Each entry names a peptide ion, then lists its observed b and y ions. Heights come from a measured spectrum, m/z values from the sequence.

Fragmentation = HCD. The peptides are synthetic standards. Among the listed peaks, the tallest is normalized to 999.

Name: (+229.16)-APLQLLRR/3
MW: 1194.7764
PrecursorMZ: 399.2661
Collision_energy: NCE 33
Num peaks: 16
166.114 10 y2^2+
175.119 539 y1
222.656 40 y3^2+
279.198 60 y4^2+
301.207 999 b1
331.220 40 y2
343.227 50 y5^2+
398.260 130 b2
444.304 100 y3
448.295 470 y7^2+
511.344 739 b3
557.388 100 y4
639.403 240 b4
685.447 40 y5
752.487 60 b5
865.571 40 b6

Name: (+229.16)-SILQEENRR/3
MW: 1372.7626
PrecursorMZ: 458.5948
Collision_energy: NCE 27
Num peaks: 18
166.114 30 y2^2+
175.119 250 y1
223.135 999 y3^2+
287.656 599 y4^2+
317.202 40 b1
352.178 40 y5^2+
416.207 40 y6^2+
430.286 380 b2
445.263 40 y3
472.749 30 y7^2+
529.291 20 y8^2+
543.370 210 b3
574.306 20 y4
600.333 140 b8^2+
671.429 60 b4
703.348 20 y5
800.472 80 b5
929.514 90 b6

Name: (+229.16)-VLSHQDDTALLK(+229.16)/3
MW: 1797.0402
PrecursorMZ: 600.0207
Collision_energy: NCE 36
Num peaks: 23
329.239 140 b1
333.710 190 b4^2+
376.276 799 y1
397.740 490 b5^2+
442.323 190 b2
455.253 569 b6^2+
489.360 999 y2
512.767 849 b7^2+
529.355 679 b3
563.291 420 b8^2+
598.809 270 b9^2+
602.444 749 y3
635.354 30 y9^2+
655.351 50 b10^2+
666.414 509 b4
673.481 470 y4
774.529 340 y5
794.472 40 b5
889.556 160 y6
909.499 30 b6
1004.583 280 y7
1024.526 30 b7
1132.641 40 y8

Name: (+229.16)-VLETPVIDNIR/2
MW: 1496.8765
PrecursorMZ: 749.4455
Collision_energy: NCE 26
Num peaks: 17
175.119 260 y1
288.203 40 y2
329.239 659 b1
402.246 999 y3
442.323 290 b2
517.273 50 y4
571.365 460 b3
672.413 420 b4
826.478 350 y7
868.534 180 b6
927.526 350 y8
981.618 110 b7
1056.568 250 y9
1096.645 609 b8
1169.652 579 y10
1210.688 90 b9
1323.772 110 b10

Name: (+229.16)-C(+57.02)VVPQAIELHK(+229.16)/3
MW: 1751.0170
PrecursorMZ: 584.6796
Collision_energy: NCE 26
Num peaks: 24
257.171 440 y2^2+
313.713 300 y3^2+
376.276 500 y1
378.234 190 y4^2+
390.201 30 b1
434.776 180 y5^2+
470.295 90 y6^2+
489.269 90 b2
513.335 999 y2
582.851 190 y8^2+
588.338 909 b3
626.419 370 y3
632.385 30 y9^2+
681.919 20 y10^2+
688.882 150 b10^2+
755.461 450 y4
813.449 170 b5
868.545 110 y5
884.486 509 b6
939.582 70 y6
997.570 130 b7
1126.613 220 b8
1164.694 40 y8
1239.697 150 b9

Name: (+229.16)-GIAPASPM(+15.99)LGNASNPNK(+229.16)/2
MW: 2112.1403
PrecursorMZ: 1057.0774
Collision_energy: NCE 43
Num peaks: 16
287.192 869 b1
376.276 430 y1
400.276 999 b2
471.313 799 b3
490.319 100 y2
568.366 90 b4
587.371 749 y3
639.403 210 b5
701.414 130 y4
726.435 220 b6
788.446 90 y5
859.484 40 y6
973.526 20 y7
1030.548 50 y8
1143.632 10 y9
1325.708 20 b12

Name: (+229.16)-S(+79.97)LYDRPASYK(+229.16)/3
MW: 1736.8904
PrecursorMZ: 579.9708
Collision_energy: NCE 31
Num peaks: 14
376.276 529 y1
397.169 360 b1
397.734 150 y5^2+
472.726 370 b5^2+
475.785 999 y6^2+
533.298 230 y7^2+
539.339 350 y2
614.830 220 y8^2+
626.371 559 y3
671.372 470 y9^2+
673.316 100 b3
697.408 250 y4
788.343 160 b4
794.461 969 y5

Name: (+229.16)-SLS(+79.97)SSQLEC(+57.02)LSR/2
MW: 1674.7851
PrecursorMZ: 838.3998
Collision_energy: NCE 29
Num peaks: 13
175.119 759 y1
262.151 230 y2
317.202 999 b1
375.235 140 y3
430.286 769 b2
535.266 849 y4
664.308 210 y5
684.317 160 b4
777.392 230 y6
992.483 250 y8
1079.515 809 y9
1141.534 130 b8
1301.565 90 b9